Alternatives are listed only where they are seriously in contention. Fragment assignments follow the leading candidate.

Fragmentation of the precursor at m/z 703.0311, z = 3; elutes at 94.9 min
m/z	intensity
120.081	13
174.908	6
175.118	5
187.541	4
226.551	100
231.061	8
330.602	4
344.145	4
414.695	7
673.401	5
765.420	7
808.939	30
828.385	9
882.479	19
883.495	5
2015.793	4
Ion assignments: 175.12 = y(1) +R | 673.40 = y(7) | 765.42 = y(15)++ | 808.94 = y(16)++ +S | 882.48 = y(17)++ +F | 231.06 = b(2) +DD | 344.15 = b(3) +L | 120.08 = imm F
Call: DDLFSTNASVIRDLATAAAR - probable
Monoisotopic mass: 2106.0705 Da; Matched intensity: 39%; Bond coverage: 6 of 19; Precursor neutral mass: 2106.071 Da

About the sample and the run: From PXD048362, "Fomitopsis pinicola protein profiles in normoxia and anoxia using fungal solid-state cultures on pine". The biological material was derived from Fomitopsis pinicola. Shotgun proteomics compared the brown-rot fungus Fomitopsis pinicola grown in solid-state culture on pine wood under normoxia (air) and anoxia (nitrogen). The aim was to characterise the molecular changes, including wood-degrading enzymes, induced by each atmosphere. Digestion protease: trypsin. MS instrument: Orbitrap Exploris 480.